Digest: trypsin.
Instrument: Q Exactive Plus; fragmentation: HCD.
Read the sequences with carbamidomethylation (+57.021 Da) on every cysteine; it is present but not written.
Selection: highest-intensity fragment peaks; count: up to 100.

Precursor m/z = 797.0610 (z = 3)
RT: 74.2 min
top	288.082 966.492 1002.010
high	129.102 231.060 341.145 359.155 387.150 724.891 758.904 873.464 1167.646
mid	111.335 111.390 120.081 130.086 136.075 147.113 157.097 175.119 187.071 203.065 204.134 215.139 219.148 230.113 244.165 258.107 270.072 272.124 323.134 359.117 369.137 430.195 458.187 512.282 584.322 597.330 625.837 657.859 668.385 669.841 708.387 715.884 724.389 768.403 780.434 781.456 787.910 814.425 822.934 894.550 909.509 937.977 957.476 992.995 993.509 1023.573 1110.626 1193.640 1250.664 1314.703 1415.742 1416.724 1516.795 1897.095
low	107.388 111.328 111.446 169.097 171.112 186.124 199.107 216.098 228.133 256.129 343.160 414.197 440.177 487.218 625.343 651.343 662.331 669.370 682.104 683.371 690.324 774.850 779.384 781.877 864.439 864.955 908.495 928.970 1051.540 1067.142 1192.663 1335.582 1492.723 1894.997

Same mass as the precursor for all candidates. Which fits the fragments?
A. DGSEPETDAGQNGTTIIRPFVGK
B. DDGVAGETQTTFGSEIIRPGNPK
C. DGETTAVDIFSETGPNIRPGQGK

B.

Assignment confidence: 99%
Peak assignments: y1 +K 147.113; y2 +P 244.165; y5 +PGN 512.282; y6 +R 668.385; y7 +I 781.456; y8 +I 894.550; y10 +SE 1110.626; y11 +G 1167.646; y11(2+) 584.322; y12 +F 1314.703; y12(2+) 657.859; y13 +T 1415.742; y13(2+) 708.387; y14 +T 1516.795; y14(2+) 758.904; y15(2+) +Q 822.934; y16(2+) +T 873.464; y17(2+) +E 937.977; y18(2+) +G 966.492; y19(2+) +A 1002.010; y20(2+) +V 1051.540; b2 +DD 231.060; b3 +G 288.082; b4 +V 387.150; b5 +A 458.187; y1-H2O 129.102; y1-NH3 130.086; y15-NH3(2+) 814.425; y16-NH3(2+) 864.955; y17-H2O(2+) 928.970; y18-H2O(2+) 957.476; y19-H2O(2+) 992.995; y19-NH3(2+) 993.509; b3-H2O 270.072; b4-H2O 369.137; b5-H2O 440.177; a2 203.065; a4 359.155; a5 430.195; internal-GV 157.097; internal-VA 171.112; internal-GE 187.071; internal-GVA 228.133; internal-TQ 230.113; internal-AGE 258.107; internal-DGV 272.124; internal-DGVA 343.160; imm(F) 120.081